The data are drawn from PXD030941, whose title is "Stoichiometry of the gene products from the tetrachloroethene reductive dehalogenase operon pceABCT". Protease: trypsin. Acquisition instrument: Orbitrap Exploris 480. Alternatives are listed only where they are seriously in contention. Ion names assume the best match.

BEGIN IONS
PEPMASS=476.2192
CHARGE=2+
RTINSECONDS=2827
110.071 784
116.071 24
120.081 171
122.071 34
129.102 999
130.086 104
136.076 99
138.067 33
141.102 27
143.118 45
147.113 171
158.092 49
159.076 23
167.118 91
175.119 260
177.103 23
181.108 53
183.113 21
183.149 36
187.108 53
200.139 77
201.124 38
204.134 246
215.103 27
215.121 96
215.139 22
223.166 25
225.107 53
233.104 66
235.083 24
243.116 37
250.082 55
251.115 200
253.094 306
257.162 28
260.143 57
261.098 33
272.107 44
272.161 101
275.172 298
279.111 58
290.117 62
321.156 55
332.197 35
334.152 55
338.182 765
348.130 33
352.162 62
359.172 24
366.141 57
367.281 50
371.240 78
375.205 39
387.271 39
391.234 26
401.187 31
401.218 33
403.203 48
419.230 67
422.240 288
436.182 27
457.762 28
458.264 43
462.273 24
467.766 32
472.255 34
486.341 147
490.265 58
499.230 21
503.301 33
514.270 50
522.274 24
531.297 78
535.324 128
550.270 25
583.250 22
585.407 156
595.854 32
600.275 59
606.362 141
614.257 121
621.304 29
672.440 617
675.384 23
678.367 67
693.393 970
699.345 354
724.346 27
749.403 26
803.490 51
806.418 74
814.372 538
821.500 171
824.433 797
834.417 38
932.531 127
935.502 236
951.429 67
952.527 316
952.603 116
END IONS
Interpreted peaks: 175.119 y1 +R | 338.182 y2 +Y | 600.275 y4 +FD | 699.345 y5 +V | 814.372 y6 +D | 253.094 b2 +HD | 352.162 b3 +V | 499.230 b4 +F | 614.257 b5 +D | 158.092 y1-NH3 | 321.156 y2-NH3 | 436.182 y3-NH3 | 583.250 y4-NH3 | 235.083 b2-H2O | 334.152 b3-H2O | 951.429 prec | 110.071 imm. H | 120.081 imm. F | 136.076 imm. Y
Leading candidate: HDVFDYR
P(correct): 99%
Not ruled out: n/a
Molecular formula: C43H58N12O13
Calculated mass: 950.4246 Da
Mass error: -0.8 ppm
Intensity explained: 30%
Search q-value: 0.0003
Measured neutral mass: 950.424 Da
Likely also present: KMSALFAGK, 2+, precursor 476.77. Ions: 147.113 y1 | 204.134 y2 | 260.143 b2 | 275.172 y3 | 422.240 y4 | 531.297 b5 | 535.324 y5 | 606.362 y6 | 678.367 b6 | 693.393 y7 | 749.403 b7 | 806.418 b8 | 824.433 y8